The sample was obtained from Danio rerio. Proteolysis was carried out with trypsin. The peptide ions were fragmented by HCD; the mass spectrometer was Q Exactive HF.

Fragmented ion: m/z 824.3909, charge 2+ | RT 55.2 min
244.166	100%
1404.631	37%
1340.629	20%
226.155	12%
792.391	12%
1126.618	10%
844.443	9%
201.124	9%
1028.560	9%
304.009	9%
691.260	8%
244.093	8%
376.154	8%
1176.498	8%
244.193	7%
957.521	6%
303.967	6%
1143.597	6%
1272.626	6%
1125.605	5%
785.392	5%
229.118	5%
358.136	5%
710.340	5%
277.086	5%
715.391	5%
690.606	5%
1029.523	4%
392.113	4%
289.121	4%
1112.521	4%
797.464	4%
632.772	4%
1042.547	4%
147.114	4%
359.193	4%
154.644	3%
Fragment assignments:
ion	m/z
y1	147.11
a2	201.12
y2-H2O	226.16
b2	229.12
y2	244.17
internal M(+15.99)E	277.09
b3-H2O	358.14
y3	359.19
b3	376.15
internal M(+15.99)ED	392.11
b6	691.26
y12²⁺	710.34
y6	715.39
precursor-CH4SO²⁺	792.39
y7	844.44
y8	957.52
y9	1028.56
y10	1143.60
b10	1176.50
y11	1272.63
b12-CH4SO	1340.63
b12	1404.63
Proposed sequence: DIM(+15.99)EDAIEDKLDPK, firm
Elemental formula: C69H114N16O28S
Theoretical neutral mass: 1646.7709 Da
Precursor error: -2.2 ppm
Explained intensity: 78%
Bonds covered: 11 of 13
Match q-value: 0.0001
Source protein: Syntaxin-binding protein 1 (stxbp1b, A2BGE0)
Position in protein: 485-498
Protein's organism: Danio rerio
Precursor neutral mass: 1646.767 Da